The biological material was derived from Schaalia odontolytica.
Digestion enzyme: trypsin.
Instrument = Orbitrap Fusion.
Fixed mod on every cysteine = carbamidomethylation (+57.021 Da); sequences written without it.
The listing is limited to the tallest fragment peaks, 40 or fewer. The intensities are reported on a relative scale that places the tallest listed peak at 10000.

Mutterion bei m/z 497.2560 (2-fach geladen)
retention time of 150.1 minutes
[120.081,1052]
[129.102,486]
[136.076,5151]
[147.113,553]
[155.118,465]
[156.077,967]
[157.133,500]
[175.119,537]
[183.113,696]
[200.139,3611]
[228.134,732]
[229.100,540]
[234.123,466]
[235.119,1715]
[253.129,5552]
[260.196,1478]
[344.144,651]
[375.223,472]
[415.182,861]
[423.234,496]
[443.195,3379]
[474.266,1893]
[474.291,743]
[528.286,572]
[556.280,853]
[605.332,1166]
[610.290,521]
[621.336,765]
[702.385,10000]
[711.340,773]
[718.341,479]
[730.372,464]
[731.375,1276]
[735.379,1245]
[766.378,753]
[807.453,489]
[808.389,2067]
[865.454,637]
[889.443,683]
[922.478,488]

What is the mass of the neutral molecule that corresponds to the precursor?
Evaluating 2 × (m/z − 1.00728) gives 992.497 Da.

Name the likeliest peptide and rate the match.
1. AGYPMVDIK [99%]

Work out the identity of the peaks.
  129.10 y1-H2O
  136.08 imm Y
  147.11 y1
  260.20 y2
  375.22 y3
  443.20 int PMVD
  474.29 y4
  556.28 int PMVDI
  605.33 y5
  702.39 y6
  865.45 y7
  922.48 y8

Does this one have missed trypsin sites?
None present.

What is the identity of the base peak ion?
The peak at m/z 702.385 is y6: the last 6 residues (PMVDIK), charge 1+.

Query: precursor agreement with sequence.
Computed m/z 497.2573, giving -2.7 ppm error.

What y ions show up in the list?
y1, y2, y3, y4, y5, y6, y7 and y8.